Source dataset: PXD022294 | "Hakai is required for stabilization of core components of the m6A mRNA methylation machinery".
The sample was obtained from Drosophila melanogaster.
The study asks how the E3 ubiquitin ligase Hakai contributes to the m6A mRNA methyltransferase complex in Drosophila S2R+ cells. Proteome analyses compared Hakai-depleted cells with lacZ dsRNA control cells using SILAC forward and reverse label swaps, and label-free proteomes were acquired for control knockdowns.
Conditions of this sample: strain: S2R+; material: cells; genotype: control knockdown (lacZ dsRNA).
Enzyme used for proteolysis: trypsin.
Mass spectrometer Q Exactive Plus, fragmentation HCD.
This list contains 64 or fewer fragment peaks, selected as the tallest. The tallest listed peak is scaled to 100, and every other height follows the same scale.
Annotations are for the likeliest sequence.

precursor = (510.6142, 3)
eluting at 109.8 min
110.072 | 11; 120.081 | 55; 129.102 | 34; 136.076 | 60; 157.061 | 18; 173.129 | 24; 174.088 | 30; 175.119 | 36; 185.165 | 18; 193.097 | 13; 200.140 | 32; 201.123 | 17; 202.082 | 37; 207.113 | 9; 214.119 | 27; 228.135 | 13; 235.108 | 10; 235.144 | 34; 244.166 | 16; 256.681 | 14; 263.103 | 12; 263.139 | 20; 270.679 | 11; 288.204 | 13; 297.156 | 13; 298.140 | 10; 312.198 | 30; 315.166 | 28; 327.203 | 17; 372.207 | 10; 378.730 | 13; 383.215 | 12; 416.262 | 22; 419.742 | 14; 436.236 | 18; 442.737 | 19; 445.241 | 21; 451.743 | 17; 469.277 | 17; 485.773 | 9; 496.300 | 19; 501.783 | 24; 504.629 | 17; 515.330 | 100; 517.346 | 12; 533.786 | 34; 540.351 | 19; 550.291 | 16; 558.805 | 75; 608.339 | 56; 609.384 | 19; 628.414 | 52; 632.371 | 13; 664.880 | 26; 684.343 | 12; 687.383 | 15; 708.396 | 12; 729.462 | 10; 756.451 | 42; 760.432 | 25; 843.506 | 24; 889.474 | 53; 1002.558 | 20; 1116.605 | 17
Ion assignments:
175.119  y1
288.204  y2
517.346  y4
632.371  y5
760.432  y6
889.474  y7
445.241  y7++
1002.558  y8
501.783  y8++
1116.605  y9
558.805  y9++
608.339  y10++
664.880  y11++
708.396  y12++
202.082  b2
315.166  b3
200.140  y3-NH3++
372.207  y6-NH3++
436.236  y7-H2O++
550.291  y9-NH3++
297.156  b3-H2O
298.140  b3-NH3
174.088  a2
327.203  internal LVN
Rank 1: NSLVNIEQDTKIR
Probability correct: 0.99
Mods: none
Chemical formula: C64H112N20O23
Monoisotopic mass: 1528.8209 Da
Explained intensity: 40%
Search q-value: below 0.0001
From protein: Ubiquitin conjugation factor E4 B (Ube4B, Q9VK44)
Residues: 629-641
Neutral mass: 1528.821 Da
Residues whose order the peaks leave open: T10-K11